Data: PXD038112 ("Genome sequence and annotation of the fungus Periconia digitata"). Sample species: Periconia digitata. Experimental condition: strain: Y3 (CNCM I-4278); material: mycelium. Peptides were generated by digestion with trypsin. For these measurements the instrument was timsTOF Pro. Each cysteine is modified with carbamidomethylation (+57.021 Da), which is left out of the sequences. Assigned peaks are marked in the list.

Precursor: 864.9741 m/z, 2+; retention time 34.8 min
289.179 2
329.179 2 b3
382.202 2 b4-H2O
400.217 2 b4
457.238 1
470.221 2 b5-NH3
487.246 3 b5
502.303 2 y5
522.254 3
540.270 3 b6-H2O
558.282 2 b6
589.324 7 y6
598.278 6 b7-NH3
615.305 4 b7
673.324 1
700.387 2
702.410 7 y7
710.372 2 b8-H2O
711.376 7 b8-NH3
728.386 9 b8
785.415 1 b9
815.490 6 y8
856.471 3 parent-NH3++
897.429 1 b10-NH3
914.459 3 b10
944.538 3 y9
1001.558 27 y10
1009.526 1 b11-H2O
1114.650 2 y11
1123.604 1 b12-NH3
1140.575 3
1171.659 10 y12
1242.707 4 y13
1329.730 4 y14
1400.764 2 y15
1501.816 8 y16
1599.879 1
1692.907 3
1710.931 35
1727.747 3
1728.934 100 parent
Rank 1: QVTASAGIGELISNVAAK
How sure: 99%
Other possibilities: none found
Modified residues: none
Mass error: -4.7 ppm
Matched intensity: 82%
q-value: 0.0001
Protein match: CBS-domain-containing protein (PDIGIT_LOCUS11609, A0A9W4XUU2)
Protein positions: 489-506
Observed mass: 1727.934 Da
Termini: one end was not made by the enzyme
Order not fixed by the main ion series: Q1-V2, N14-K18